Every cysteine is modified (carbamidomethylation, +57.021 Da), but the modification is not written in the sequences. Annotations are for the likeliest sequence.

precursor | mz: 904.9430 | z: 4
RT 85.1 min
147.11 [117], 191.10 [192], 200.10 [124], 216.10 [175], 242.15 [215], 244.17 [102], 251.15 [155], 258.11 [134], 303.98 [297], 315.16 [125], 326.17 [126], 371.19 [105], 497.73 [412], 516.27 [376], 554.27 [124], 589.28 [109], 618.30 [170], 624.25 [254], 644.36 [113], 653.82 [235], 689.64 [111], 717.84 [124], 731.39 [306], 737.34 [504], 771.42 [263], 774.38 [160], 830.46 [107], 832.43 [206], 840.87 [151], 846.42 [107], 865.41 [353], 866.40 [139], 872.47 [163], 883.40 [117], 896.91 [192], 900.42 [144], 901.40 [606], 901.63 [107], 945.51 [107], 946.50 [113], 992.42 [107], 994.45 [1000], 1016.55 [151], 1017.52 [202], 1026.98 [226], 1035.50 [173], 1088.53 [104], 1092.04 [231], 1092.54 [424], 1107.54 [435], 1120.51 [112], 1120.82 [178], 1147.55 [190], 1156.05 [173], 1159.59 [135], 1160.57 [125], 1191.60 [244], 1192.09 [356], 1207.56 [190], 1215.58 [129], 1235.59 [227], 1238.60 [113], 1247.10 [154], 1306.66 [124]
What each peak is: 191.10 y2, 516.27 y5, 644.36 y6, 731.39 y7, 830.46 y8, 945.51 y9, 1092.54 y10, 1207.56 y11, 1092.04 y19^2, 1156.05 y20^2, 1191.60 y21^2, 251.15 b2, 624.25 b5, 737.34 b6, 865.41 b7, 994.45 b8, 497.73 b8^2, 1107.54 b9, 554.27 b9^2, 1235.59 b10, 618.30 b10^2, 653.82 b11^2, 717.84 b12^2, 774.38 b13^2, 1035.50 b17^2, 1147.55 y20-NH3^2, 1247.10 y22-NH3^2, 1026.98 b17-NH3^2, 200.10 int(QA), 242.15 int(IQ), 258.11 int(QE), 326.17 int(PDL), 371.19 int(EIQ), 946.50 y9 13C
Ranking:
1. LHDEEIQELQAQIQEQHVQIDM(+15.99)DVSKPDLTA, 99%
Calculated mass: 3615.7363 Da
Mass error: +1.8 ppm
Intensity explained: 62%
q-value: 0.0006
Protein match: Vimentin (VIM, P48616)
Taxon: Bos taurus
Precursor neutral mass: 3615.743 Da

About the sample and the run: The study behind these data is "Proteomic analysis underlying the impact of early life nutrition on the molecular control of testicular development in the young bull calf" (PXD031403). Sample source (organism): Bos taurus. Conditions of this sample: material: testes parenchyma. Digestion: trypsin. The measurements used Q Exactive as the mass spectrometer and HCD for fragmentation.